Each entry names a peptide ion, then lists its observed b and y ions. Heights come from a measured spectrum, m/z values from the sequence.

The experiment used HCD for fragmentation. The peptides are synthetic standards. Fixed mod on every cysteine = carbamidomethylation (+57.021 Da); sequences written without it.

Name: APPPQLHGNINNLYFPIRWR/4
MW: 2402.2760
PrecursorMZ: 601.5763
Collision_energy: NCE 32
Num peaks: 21
169.0972 15 b2
175.1190 4 y1
519.2876 3 y7++
575.8297 2 y8++
600.6533 2 y14+++
632.8511 4 y9++
638.3480 2 y15+++
681.0341 2 y16+++
689.8726 6 y10++
713.3851 30 y17+++
727.4362 2 y5
745.7360 100 y18+++
746.4146 100 y11++
778.0869 3 y19+++
803.4361 3 y12++
831.9468 10 y13++
900.4763 12 y14++
957.0183 7 y15++
1021.0475 3 y16++
1022.0498 3 b18++
1069.5740 3 y17++

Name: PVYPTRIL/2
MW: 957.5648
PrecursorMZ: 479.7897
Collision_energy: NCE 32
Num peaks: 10
132.1019 5 y1
197.1284 50 b2
300.1974 7 y5++
360.1918 6 b3
381.7291 2 y6++
502.3347 3 y4
599.3875 76 y5
762.4509 100 y6
827.4774 1 b7
861.5193 25 y7

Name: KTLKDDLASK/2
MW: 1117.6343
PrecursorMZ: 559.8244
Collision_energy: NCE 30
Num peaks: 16
147.1128 59 y1
230.1499 22 b2
234.1448 63 y2
305.1819 19 y3
418.2660 34 y4
486.7717 42 b9++
495.7769 66 y9++
533.2930 19 y5
648.3199 34 y6
701.3828 19 b6
776.4149 42 y7
814.4669 20 b7
885.5040 36 b8
889.4989 69 y8
972.5360 47 b9
990.5466 100 y9

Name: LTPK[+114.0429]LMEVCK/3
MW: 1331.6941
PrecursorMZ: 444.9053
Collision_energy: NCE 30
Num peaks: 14
147.1128 14 y1
215.1390 32 b2
307.1435 39 y2
333.6511 2 y5++
406.2119 19 y3
511.2621 4 y7++
535.2545 25 y4
554.3297 3 b4
559.7885 100 y8++
610.3123 4 y9++
666.2949 21 y5
667.4138 2 b5
779.3790 18 y6
1021.5169 5 y7